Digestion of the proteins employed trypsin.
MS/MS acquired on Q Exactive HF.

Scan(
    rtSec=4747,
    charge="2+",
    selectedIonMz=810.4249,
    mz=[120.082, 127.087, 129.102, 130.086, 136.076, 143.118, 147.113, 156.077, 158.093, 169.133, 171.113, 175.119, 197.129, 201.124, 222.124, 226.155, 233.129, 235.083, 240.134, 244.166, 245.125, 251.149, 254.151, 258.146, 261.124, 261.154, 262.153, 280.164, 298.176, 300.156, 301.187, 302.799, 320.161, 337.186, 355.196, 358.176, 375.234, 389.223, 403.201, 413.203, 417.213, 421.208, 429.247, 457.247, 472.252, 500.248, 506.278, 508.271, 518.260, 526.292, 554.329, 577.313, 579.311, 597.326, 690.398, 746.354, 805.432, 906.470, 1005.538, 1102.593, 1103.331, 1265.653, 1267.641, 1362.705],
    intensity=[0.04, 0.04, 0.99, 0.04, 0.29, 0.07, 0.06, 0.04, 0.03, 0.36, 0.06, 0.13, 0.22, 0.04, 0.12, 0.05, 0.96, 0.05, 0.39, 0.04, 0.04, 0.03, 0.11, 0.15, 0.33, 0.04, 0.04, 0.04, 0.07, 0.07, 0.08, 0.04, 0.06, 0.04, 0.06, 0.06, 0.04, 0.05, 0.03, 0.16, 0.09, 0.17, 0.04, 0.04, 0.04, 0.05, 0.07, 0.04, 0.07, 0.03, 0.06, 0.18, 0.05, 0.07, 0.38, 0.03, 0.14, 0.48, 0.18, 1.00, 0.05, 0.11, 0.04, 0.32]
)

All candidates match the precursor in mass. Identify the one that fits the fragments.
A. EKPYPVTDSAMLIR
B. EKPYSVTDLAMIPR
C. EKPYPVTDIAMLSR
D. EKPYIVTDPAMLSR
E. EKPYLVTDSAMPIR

C (EKPYPVTDIAMLSR). Series b and y, matched ions: 11 for A, 8 for B, 15 for C, 11 for D and 7 for E.

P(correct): 99%
Peak labels: imm(Y) (136.08), y1-NH3 (158.09), int(PV-CO) (169.13), y1 (175.12), int(PV) (197.13), int(VT) (201.12), int(KP) (226.16), int(PY-CO) (233.13), b2-H2O (240.13), y2-NH3 (245.13), b2 (258.15), int(PY) (261.12), y2 (262.15), int(PVT-H2O) (280.16), int(PVT) (298.18), int(DIA) (300.16), b3-H2O (337.19), b3 (355.20), int(PYP) (358.18), y3 (375.23), int(AMLS) (403.20), int(PVTD) (413.20), int(PYPV) (457.25), b4-H2O (500.25), y4 (506.28), b4 (518.26), y5 (577.31), int(PVTDIA) (597.33), y6 (690.40), y7 (805.43), y8 (906.47), y9 (1005.54), y10 (1102.59), y11 (1265.65), y12 (1362.71)